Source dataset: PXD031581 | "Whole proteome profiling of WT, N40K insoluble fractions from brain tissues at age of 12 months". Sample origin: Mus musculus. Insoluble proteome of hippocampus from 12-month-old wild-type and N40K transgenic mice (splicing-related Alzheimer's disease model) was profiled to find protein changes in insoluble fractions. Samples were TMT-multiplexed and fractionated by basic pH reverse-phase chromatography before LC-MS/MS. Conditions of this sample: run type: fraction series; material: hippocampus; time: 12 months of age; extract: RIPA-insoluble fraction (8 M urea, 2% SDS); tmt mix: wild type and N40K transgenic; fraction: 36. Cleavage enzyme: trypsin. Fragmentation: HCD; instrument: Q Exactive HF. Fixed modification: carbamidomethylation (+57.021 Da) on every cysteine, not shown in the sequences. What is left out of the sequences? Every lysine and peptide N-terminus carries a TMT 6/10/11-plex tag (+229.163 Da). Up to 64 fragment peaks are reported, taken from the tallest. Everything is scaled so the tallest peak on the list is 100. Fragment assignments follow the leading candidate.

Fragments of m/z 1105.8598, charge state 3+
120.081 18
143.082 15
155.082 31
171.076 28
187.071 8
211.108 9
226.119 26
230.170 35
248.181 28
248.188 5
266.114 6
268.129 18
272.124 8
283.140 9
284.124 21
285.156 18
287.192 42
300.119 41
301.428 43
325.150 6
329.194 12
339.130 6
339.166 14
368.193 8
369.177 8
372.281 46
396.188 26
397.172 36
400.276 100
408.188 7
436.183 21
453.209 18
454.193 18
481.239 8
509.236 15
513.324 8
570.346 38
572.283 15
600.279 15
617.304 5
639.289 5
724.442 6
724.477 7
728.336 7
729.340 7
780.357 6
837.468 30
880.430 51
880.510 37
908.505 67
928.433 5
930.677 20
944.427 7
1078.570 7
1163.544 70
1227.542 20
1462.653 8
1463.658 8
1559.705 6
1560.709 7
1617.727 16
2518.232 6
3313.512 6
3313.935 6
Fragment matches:
ion	m/z
y(3) +GPR	329.194
y(10)	928.433
y(13) +P(ox)GE	1227.542
b(1) +G	287.192
b(2) +L	400.276
b(3) +P(ox)	513.324
b(4) +G	570.346
b(7) +P(ox)PG	837.468
b(8) +A	908.505
b(10) +P(ox)G	1078.570
a(2)	372.281
a(8)	880.510
int. PGA	226.119
int. GP(ox)P	268.129
int. GPQ	283.140
int. P(ox)GP(ox)	284.124
int. P(ox)GE	300.119
int. GP(ox)PG	325.150
int. P(ox)PGA	339.166
int. P(ox)GPQ	396.188
int. PP(ox)GE	397.172
int. P(ox)GPQG	453.209
int. P(ox)GP(ox)PGA	509.236
int. P(ox)GPQGF	600.279
immonium F	120.081
cleaved tag	230.170
Sequence: GLP(ox)GP(ox)PGAP(ox)GPQGFQGPP(ox)GEP(ox)GEP(ox)GGSGPMGPR
Assignment confidence: less likely, 20%
Next best: GLP(ox)GPP(ox)GAP(ox)GP(ox)QGFQGPPGEP(ox)GEP(ox)GGSGPMGPR, less likely, 15%; another sequence or form, more likely than not, 65%
These differ only in where the modification sits.
Observed mass: 3314.558 Da